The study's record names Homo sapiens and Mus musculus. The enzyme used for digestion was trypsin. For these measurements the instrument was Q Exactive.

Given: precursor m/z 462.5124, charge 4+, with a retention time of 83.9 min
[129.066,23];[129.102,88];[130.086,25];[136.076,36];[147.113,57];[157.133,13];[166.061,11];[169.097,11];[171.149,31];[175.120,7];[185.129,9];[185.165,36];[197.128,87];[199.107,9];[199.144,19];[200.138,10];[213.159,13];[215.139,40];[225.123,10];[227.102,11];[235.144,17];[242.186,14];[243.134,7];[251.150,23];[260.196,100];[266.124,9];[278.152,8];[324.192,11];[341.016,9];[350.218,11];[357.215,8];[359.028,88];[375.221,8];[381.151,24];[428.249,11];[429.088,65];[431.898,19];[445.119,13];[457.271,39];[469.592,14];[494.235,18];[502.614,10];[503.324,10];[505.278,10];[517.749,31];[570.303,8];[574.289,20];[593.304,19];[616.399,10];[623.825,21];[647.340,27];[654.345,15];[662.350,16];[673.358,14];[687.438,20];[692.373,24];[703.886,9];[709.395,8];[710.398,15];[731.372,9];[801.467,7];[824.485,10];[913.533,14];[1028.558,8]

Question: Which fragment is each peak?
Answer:
- y1, 147.113
- y2, 260.196
- y3, 375.221
- y5, 616.399
- y6, 687.438
- y8, 913.533
- y8^2, 457.271
- y9, 1028.558
- y11^2, 647.340
- y11^3, 431.898
- y12^2, 703.886
- y12^3, 469.592
- y13^3, 502.614
- b2, 243.134
- y1-H2O, 129.102
- y1-NH3, 130.086
- y2-H2O, 242.186
- y3-H2O, 357.215
- y10-NH3^2, 570.303
- b2-H2O, 225.123
- b3-H2O, 324.192
- b7-H2O, 801.467
- a2, 215.139
- internal VIH, 350.218
- internal HQD, 381.151
- internal ALKD, 428.249
- internal IHQD, 494.235
- internal PEALKD, 654.345

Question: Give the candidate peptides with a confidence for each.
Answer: {"EIVVIHQDPEALKDIK": "very strong, 99%"}